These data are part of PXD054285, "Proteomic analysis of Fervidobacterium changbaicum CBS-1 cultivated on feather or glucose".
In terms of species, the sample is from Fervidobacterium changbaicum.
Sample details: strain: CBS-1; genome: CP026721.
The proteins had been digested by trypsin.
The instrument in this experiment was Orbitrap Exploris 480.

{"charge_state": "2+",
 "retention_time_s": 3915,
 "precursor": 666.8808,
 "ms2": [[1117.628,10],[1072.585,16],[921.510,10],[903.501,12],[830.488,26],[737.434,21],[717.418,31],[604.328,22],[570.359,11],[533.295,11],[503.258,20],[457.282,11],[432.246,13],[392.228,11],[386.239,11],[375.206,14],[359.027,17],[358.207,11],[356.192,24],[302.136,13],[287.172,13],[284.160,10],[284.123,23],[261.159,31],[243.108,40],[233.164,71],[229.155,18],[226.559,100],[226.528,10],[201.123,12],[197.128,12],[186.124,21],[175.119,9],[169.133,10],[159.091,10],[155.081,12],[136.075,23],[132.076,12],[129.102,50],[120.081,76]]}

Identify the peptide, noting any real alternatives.
FINQIIATGKVE (prob. 99%)

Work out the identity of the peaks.
imm(F) 120.081
a2 233.164
b2 261.159
TGK internal 287.172
INQ internal 356.192
ATGK internal 358.207
b3 375.206
TGKV internal 386.239
y4 432.246
b4 503.258
y5 533.295
y6 604.328
y7 717.418
y8 830.488
y10 1072.585